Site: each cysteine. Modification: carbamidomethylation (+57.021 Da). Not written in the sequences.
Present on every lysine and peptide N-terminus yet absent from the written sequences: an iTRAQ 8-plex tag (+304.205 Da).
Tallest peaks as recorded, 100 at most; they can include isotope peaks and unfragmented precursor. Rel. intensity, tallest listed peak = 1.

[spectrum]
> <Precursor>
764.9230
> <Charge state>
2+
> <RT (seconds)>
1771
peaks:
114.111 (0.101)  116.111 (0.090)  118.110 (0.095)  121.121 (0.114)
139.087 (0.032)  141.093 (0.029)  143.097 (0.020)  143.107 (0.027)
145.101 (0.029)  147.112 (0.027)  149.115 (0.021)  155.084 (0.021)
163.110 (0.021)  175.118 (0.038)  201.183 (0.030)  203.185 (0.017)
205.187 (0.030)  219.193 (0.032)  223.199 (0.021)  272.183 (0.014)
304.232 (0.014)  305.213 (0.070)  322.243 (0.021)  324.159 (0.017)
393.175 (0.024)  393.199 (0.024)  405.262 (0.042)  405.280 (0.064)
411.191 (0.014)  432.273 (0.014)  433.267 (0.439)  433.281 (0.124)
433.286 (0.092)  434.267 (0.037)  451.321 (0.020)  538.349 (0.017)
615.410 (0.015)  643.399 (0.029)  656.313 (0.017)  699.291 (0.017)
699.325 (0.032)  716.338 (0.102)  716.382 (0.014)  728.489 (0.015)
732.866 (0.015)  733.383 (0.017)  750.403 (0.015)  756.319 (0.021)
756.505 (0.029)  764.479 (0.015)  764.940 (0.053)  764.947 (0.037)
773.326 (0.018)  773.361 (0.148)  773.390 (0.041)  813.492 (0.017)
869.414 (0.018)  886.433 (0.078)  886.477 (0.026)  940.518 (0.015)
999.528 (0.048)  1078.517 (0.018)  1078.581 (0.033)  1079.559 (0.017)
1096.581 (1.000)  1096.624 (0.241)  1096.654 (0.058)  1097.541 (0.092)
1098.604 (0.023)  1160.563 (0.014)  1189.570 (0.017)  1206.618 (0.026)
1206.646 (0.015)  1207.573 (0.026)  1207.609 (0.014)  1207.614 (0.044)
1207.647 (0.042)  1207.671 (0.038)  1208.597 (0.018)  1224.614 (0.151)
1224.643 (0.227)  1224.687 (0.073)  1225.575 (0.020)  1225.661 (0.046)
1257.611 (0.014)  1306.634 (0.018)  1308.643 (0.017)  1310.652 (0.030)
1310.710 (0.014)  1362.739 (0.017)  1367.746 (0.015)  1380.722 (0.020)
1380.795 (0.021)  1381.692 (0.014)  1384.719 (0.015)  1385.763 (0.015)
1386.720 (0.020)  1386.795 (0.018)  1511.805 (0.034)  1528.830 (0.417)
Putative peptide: QPLLGPPESMR
Conf.: confident
Other contenders: none
PTMs: only the fixed ones | Molecular formula: C60[13C]7H113N18[15N]O19S | Precursor mass error: -4.7 ppm | Backbone bonds with an ion: 7 of 10 | Source protein: Eukaryotic translation initiation factor 3 subunit C (LOC101090225, A0ABI7ZZD1) | Position in protein: 724-734 | Order not shown by the fragments: P6-E8, S9-M10
Marked peaks: 175.118 = y_1 | 393.199 = y_3 | 716.338 = y_6 | 773.361 = y_7 | 886.433 = y_8 | 999.528 = y_9 | 1096.581 = y_10 | 433.267 = b_1 | 643.399 = b_3 | 756.505 = b_4 | 699.325 = y_6-NH3 | 756.319 = y_7-NH3 | 869.414 = y_8-NH3 | 1078.581 = y_10-H2O | 1079.559 = y_10-NH3 | 1206.646 = b_9-NH3 | 405.280 = a_1 | 615.410 = a_3 | 305.213 = cleaved tag | 114.111 = reporter ion | 116.111 = reporter ion | 118.110 = reporter ion | 121.121 = reporter ion | 434.267 = b_1 iso1

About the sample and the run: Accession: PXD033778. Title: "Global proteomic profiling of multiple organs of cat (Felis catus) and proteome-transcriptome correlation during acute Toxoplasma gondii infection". Source species: Felis catus. Sample details: time: 7 days post-infection. enzyme=trypsin. The spectra were recorded on TripleTOF 5600.